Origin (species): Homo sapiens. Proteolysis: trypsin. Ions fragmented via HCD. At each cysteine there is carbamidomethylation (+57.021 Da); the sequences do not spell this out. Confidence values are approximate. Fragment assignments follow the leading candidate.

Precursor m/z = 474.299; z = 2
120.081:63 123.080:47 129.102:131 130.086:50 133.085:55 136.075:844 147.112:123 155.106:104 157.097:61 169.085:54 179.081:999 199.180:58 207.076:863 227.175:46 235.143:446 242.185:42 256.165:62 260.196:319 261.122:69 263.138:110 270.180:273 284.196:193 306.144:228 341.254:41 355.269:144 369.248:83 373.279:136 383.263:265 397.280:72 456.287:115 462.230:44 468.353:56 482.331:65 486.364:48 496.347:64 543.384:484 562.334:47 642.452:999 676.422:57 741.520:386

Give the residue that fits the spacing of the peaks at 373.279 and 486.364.
The interval measures 113.085 and matches leucine or isoleucine (L/I), residue mass 113.084.

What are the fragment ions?
y1 +K = 147.112, y2 +I = 260.196, y3 +I = 373.279, y4 +L = 486.364, y5 +G = 543.384, y6 +V = 642.452, y7 +V = 741.520, b1 +(carb)-Y = 207.076, b2 +V = 306.144, b4 +VG = 462.230, y1-H2O = 129.102, y1-NH3 = 130.086, y2-H2O = 242.185, y3-H2O = 355.269, y4-H2O = 468.353, a1 = 179.081, int(VG) = 157.097, int(LI-CO) = 199.180, int(LI) = 227.175, int(VVG) = 256.165, int(VGL) = 270.180, int(GLI) = 284.196, int(VVGL) = 369.248, int(VGLI) = 383.263, int(GLII) = 397.280, Y immonium = 136.075

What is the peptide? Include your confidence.
(carb)-YVVGLIIK (prob. 99%)

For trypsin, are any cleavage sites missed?
None.

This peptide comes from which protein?
Exportin-1 (XPO1, O14980), residues 105 to 112.

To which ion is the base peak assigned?
The signal at m/z 179.081 corresponds to a1, namely the first residue (Y), charge 1+, minus CO.